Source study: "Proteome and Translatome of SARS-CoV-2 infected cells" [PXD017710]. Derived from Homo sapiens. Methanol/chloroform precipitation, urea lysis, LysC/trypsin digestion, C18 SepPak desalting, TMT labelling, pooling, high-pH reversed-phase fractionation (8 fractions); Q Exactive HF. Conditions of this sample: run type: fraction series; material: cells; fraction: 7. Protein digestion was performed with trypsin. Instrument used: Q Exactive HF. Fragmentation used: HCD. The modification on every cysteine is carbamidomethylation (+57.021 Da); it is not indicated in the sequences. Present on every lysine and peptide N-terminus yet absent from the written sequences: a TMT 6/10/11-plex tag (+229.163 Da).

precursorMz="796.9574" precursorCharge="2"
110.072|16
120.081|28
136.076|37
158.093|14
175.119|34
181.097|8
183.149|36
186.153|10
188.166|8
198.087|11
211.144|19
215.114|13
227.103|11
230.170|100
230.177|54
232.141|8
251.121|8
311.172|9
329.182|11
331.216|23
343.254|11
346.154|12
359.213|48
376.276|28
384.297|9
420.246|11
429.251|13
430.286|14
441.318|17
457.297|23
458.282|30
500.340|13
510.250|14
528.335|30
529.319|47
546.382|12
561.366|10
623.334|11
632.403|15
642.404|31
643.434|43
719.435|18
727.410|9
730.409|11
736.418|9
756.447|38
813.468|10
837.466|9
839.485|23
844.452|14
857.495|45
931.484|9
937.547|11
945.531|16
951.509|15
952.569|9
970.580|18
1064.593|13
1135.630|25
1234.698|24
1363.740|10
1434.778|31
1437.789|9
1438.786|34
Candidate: EVALNTIIFMGR (99%)
Mods: only the fixed ones | Formula: C69[13C]4H122N17[15N]O19S | Calculated monoisotopic mass: 1591.8959 Da | Matched intensity: 51% | Bonds covered: 10 of 11 | Source protein: Antithrombin-III (SERPINC1, P41361) | Residues: 447-458 | Order taken from the database: F9-M10
Peaks accounted for:
- 120.081: imm(F)
- 158.093: y1-NH3
- 175.119: y1
- 215.114: y2-NH3
- 230.170: tag ion
- 232.141: y2
- 311.172: internal LNT-H2O
- 329.182: internal LNT
- 331.216: a1
- 346.154: y3-NH3
- 359.213: b1
- 430.286: a2
- 458.282: b2
- 510.250: y4
- 529.319: b3
- 623.334: y5
- 642.404: b4
- 736.418: y6
- 756.447: b5
- 837.466: y7
- 839.485: b6-H2O
- 857.495: b6
- 951.509: y8
- 952.569: b7-H2O
- 970.580: b7
- 1064.593: y9
- 1135.630: y10
- 1234.698: y11